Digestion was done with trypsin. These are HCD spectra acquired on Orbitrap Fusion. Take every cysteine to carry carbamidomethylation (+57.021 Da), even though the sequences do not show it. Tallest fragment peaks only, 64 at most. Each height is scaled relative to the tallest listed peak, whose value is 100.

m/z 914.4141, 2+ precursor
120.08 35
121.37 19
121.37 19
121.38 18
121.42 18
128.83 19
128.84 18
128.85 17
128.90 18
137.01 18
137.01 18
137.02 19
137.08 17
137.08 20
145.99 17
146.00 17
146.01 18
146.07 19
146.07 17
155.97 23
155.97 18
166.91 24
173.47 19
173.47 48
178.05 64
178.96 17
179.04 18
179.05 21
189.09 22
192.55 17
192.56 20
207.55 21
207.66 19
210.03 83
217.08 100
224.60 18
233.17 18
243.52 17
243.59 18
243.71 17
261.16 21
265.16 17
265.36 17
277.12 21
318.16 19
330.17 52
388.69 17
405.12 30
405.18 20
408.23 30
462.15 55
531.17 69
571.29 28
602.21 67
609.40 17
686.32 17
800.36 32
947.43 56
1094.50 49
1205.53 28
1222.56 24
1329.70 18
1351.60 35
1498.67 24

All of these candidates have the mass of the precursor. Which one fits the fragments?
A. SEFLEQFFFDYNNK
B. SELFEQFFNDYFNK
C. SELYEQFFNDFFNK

SELFEQFFNDYFNK, labeled B.

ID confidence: 99%
Fragment ions: 120.08 Imm-F, 189.09 a(2), 217.08 b(2), 261.16 y(2), 330.17 b(3), 405.18 int FEQ, 408.23 y(3), 571.29 y(4), 686.32 y(5), 800.36 y(6), 947.43 y(7), 1094.50 y(8), 1205.53 y(9)-NH3, 1222.56 y(9), 1351.60 y(10), 1498.67 y(11)